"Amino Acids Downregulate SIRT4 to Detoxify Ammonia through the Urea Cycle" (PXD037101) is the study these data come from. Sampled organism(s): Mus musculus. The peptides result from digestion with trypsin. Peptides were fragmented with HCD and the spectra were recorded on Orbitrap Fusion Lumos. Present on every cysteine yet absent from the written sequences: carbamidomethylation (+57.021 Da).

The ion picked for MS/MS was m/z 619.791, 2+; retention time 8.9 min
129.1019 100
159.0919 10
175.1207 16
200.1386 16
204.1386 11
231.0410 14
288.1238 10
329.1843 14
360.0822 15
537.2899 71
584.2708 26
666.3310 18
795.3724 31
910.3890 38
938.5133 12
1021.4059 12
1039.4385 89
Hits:
1. AKEDEEPGAHR: almost certain, 99%
Cleavages seen: 7 of 10 | Protein: Serine protease hepsin (Hpn, O35453) | Protein positions: 2-12 | Organism: Mus musculus | Order not shown by the fragments: P7-H10
Marked peaks: 175.12 y1 | 200.14 b2 | 329.18 b3 | 537.29 y5 | 584.27 y10²⁺ | 666.33 y6 | 795.37 y7 | 910.39 y8 | 1039.44 y9